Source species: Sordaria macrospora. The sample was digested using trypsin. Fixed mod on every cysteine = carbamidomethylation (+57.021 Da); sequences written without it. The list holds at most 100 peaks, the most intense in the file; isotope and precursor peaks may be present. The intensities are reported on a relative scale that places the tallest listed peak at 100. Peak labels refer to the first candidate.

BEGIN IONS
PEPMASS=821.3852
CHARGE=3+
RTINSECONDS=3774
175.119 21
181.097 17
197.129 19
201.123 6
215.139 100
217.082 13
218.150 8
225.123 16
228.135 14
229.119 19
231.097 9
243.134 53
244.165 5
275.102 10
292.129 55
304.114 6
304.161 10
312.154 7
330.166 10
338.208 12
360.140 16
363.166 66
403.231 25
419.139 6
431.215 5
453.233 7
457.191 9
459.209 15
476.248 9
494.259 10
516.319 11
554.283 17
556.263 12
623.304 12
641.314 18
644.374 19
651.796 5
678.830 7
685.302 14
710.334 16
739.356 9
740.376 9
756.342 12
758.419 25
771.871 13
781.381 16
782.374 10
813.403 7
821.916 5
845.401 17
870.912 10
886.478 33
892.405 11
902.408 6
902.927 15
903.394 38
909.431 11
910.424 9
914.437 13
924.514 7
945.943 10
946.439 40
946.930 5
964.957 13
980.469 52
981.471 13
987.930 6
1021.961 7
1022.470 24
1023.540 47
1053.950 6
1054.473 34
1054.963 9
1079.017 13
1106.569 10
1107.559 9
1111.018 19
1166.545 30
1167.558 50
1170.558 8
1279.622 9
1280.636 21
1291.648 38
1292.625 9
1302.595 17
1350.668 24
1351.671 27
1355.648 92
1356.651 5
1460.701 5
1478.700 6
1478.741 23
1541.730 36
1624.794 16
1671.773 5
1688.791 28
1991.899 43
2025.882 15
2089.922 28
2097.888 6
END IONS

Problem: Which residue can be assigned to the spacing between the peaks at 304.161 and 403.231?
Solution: Spacing 99.070 -> valine (V), residue mass 99.068.

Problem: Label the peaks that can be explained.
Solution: y1 175.119, y2 304.161, y3 403.231, y4 516.319, y6 644.374, y7 758.419, y8 886.478, y9 1023.540, y10 1170.558, y12 1355.648, y13 1541.730, y14 1688.791, y15++ 902.408, y16++ 945.943, y17 1991.899, y18++ 1053.950, b2 243.134, y10-CH4SO 1106.569, y11-H2O 1280.636, y12-CH4SO 1291.648, y14-CH4SO 1624.794, y14-NH3 1671.773, y17-NH3++ 987.930, y18-NH3 2089.922, b2-H2O 225.123, b3-H2O 338.208, b4-H2O 453.233, b5-H2O 554.283, b6-H2O 641.314, b7-H2O 756.342, b8-H2O 903.394, b18-NH3++ 1021.961, a2 215.139, int. LD-CO 201.123, int. DT 217.082, int. LD 229.119, int. DTS 304.114, int. LDT-H2O 312.154, int. LDT 330.166, int. DTSD 419.139, y12 13C 1356.651

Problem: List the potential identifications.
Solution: ELLDTSDFWGQM[Oxidation]HQNGAIVER
Reliability: 99%
Looks chimeric with: YQALWAQASEFEAK [z=2] - y2 218.150, b2 292.129, b3 363.166, b4 476.248, y4 494.259, y5 623.304, y6 710.334, y8 909.431, y9 980.469, y10 1166.545, y12 1350.668